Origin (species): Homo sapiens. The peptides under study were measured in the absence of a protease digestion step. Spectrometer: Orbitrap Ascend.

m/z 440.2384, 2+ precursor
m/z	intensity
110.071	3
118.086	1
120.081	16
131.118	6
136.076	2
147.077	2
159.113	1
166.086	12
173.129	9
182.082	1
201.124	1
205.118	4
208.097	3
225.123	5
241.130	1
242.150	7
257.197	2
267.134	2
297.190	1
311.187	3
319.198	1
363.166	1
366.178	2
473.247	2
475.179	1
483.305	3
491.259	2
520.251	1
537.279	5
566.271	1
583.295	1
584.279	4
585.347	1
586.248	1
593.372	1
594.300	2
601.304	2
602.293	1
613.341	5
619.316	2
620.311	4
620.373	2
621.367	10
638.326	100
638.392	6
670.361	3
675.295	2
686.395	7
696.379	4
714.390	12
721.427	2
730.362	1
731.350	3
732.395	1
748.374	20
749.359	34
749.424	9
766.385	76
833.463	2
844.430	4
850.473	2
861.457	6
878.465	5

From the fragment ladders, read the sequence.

With m/z 440.2384 and charge 2+, the precursor has a neutral mass of 878.462 Da.

y series, C-terminal end first, starting from the mass of water plus a proton (19.018):
y1 166.086: +147.068 = F
y2 267.134: +101.048 = T
y? 537.279: +270.145 = maybe N + R; order not shown
y? 638.326: +101.047 = T
y? 766.385: +128.059 = Q
Whole peptide (MH+) minus the last y ion: 113.08 = L/I

In the b series, reading runs from the N-terminus and begins at a proton (1.007):
b2 242.150: +241.143 = maybe L/I + Q; order not shown
b? 613.341: +371.191 = residues left unassigned
b? 714.390: +101.049 = T
Last b ion to whole peptide (MH+, less water): 147.07 = F

What the steps support is LQT[gap 270.145]TF; they leave the rest open. Any L could be I.

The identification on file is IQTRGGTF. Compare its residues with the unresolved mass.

270.145 = RGG (calculated 270.144)
Whole peptide: calculated 878.461 Da, measured 878.462.

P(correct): 0.99
Assignments: 120.081 is immonium F | 166.086 is y1 | 225.123 is b2-NH3 | 242.150 is b2 | 267.134 is y2 | 363.166 is y4-H2O | 520.251 is y5-NH3 | 537.279 is y5 | 585.347 is a6 | 613.341 is b6 | 620.311 is y6-H2O | 638.326 is y6 | 686.395 is a7 | 696.379 is b7-H2O | 714.390 is b7 | 748.374 is y7-H2O | 749.359 is y7-NH3 | 766.385 is y7